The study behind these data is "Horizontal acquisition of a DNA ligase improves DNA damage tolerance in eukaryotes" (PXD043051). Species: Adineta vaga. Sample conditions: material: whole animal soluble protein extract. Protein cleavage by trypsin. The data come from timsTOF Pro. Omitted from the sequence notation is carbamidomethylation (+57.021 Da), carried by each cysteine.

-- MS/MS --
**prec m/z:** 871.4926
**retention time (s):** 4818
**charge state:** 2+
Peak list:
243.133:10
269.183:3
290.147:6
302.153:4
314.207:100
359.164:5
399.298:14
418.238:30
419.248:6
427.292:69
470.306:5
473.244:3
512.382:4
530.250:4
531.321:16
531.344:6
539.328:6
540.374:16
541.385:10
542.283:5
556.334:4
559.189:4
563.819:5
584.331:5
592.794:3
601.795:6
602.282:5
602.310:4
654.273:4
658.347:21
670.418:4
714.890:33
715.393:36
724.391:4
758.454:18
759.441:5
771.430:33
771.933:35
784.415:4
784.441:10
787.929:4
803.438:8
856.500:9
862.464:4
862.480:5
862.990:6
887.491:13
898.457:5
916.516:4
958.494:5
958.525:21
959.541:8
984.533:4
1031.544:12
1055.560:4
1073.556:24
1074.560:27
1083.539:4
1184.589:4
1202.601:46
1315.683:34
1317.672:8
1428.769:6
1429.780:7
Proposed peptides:
1. SILIIEDAENIIKDR [0.99]
Modified residues: none | Molecular formula: C76H132N20O26 | Calculated mass: 1740.9622 Da | Error: +4.9 ppm | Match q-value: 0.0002 | Measured neutral mass: 1740.971 Da | Cleavage: one end was not made by the enzyme | Order not fixed by the main ion series: S1-I2, N10-I11, D14-R15
Marked peaks:
290.147  y2
418.238  y3
531.321  y4
758.454  y6
887.491  y7
958.525  y8
1073.556  y9
1202.601  y10
601.795  y10 2+
1315.683  y11
658.347  y11 2+
1428.769  y12
714.890  y12 2+
771.430  y13 2+
314.207  b3
427.292  b4
540.374  b5
784.441  b7
984.533  b9
1055.560  y9-H2O
1184.589  y10-H2O
592.794  y10-H2O 2+
399.298  a4
512.382  a5
862.480  precursor-H2O 2+
862.990  precursor-NH3 2+
243.133  internal IE
715.393  y12 2+ iso1
771.933  y13 2+ iso1
1074.560  y9 iso1
1429.780  y12 iso1